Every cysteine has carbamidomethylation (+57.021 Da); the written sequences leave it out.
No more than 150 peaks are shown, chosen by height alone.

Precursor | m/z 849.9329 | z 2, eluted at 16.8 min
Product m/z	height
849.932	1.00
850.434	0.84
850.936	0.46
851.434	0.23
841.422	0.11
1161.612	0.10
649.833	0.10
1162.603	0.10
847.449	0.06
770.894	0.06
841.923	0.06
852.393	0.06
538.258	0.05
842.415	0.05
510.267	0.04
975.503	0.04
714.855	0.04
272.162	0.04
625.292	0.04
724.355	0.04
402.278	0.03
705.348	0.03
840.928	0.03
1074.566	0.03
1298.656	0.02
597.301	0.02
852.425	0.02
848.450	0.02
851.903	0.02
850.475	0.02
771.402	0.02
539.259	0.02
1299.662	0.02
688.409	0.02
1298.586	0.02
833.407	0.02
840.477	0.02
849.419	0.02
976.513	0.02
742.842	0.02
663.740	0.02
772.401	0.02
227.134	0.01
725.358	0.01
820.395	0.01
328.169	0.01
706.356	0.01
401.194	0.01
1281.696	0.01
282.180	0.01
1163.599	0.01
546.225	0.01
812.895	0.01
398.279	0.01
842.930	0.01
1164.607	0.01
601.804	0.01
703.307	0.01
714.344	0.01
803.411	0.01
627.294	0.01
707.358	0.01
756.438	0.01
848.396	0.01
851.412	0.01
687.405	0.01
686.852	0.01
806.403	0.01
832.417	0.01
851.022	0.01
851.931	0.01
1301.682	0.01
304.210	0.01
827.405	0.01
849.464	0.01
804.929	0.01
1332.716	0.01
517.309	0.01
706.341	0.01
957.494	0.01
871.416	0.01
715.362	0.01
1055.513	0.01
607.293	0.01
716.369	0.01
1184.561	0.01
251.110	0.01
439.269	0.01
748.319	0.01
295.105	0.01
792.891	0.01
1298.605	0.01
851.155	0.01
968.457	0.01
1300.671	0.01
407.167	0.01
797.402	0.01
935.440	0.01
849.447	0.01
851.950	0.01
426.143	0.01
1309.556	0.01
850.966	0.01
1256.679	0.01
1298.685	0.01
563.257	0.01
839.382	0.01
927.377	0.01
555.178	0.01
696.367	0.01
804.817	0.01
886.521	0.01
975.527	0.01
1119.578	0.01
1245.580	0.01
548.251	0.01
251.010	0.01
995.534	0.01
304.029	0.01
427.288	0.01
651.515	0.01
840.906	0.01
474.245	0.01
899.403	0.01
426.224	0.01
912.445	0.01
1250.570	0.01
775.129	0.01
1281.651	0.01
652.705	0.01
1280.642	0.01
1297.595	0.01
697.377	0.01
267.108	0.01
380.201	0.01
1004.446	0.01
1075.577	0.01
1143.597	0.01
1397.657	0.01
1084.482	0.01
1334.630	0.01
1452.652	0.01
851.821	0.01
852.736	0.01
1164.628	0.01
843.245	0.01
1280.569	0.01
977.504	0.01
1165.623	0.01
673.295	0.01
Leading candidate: SALEHSVQCAVDVKR
Estimated confidence: very strong
Modifications: only the fixed ones; Formula: C70H119N23O24S; Bond coverage: 11 of 14; Measured neutral mass: 1697.851 Da; Order not shown by the fragments: A10-V11, V13-R15
Annotated peaks: y(3) at 402.28, y(4) at 517.31, y(6) at 687.41, y(7) at 847.45, y(8) at 975.50, y(9) at 1074.57, y(10) at 1161.61, y(11) at 1298.66, y(11)++ at 649.83, y(12)++ at 714.34, y(13)++ at 770.89, y(14)++ at 806.40, b(3) at 272.16, b(4) at 401.19, b(5) at 538.26, b(6) at 625.29, b(7) at 724.36, b(8) at 852.43, b(12) at 1297.60, y(8)-H2O at 957.49, y(10)-H2O at 1143.60, y(11)-H2O at 1280.64, y(11)-NH3 at 1281.65, y(12)-H2O++ at 705.35, y(14)-H2O++ at 797.40, b(6)-H2O at 607.29, b(7)-H2O at 706.34, b(12)-NH3 at 1280.57, a(5) at 510.27, a(6) at 597.30, a(7) at 696.37, precursor-H2O++ at 840.93, precursor-NH3++ at 841.42, precursor++ at 849.93, internal EH at 267.11, b(5) 13C at 539.26, b(7) 13C at 725.36, y(13)++ 13C at 771.40, precursor-NH3++ 13C at 841.92, y(7) 13C at 848.45, y(7) 13C2 at 849.45, precursor++ 13C at 850.43, precursor++ 13C2 at 850.94, y(8) 13C at 976.51, y(9) 13C at 1075.58, b(12) 13C at 1298.61, y(11) 13C at 1299.66, y(11) 13C2 at 1300.67, y(11) 13C3 at 1301.68

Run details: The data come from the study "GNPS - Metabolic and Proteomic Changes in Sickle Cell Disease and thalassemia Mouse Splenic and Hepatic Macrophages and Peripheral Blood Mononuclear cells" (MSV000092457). The sample was prepared from Mus musculus. Sample conditions: material: spleen macrophages; health: beta-thalassemia; genotype: Hbbth3/+ (heterozygous beta1/beta2 globin deletion). Proteins were digested with trypsin. Analysis was carried out on timsTOF Pro 2.